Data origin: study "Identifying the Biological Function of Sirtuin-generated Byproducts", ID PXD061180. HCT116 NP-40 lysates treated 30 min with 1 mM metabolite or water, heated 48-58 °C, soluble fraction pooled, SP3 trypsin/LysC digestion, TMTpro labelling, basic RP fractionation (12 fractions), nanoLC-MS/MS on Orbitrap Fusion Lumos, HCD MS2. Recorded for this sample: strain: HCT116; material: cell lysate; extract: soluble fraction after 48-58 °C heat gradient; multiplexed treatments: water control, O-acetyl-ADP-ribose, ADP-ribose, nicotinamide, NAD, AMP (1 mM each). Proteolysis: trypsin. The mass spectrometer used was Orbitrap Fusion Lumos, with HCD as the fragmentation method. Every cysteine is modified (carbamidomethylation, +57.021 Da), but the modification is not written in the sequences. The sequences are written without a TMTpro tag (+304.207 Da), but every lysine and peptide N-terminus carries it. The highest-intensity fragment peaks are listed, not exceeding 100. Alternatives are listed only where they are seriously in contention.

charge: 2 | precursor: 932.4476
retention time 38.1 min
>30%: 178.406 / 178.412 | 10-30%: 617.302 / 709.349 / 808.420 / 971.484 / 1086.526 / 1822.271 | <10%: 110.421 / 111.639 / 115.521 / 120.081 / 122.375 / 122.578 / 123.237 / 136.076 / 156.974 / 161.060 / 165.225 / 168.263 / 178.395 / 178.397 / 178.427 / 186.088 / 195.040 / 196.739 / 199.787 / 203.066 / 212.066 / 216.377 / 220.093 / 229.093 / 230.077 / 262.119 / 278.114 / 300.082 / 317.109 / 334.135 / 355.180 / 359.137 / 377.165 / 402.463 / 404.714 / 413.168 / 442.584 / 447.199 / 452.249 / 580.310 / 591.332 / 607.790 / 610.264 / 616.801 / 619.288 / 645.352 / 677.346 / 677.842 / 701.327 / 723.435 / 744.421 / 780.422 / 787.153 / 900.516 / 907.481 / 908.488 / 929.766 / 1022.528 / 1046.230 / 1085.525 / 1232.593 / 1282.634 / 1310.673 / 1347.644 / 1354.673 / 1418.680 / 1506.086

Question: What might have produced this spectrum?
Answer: M[Oxidation]QEVYNFNAINNS (prob. 0.99)

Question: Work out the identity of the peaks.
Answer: 120.081 = immonium F, 136.076 = immonium Y, 203.066 = y2-NH3, 220.093 = y2, 317.109 = y3-NH3, 334.135 = y3, 447.199 = int NFNA, 452.249 = b1, 580.310 = b2, 645.352 = b3-CH4SO, 709.349 = b3, 744.421 = b4-CH4SO, 780.422 = a4, 808.420 = b4, 907.481 = b5-CH4SO, 971.484 = b5, 1085.525 = b6, 1232.593 = b7, 1282.634 = b8-CH4SO

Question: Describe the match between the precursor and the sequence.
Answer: The m/z calculates to 932.4470, so the error is +0.7 ppm.

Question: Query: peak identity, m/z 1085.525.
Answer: Identity of m/z 1085.525: b6 - the first 6 residues (MQEVYN), charge 1+.

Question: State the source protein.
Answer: Leukotriene A-4 hydrolase (LTA4H, P09960), residues 521 to 533.

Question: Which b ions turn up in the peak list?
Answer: b1, b2, b3, b4, b5, b6 and b7.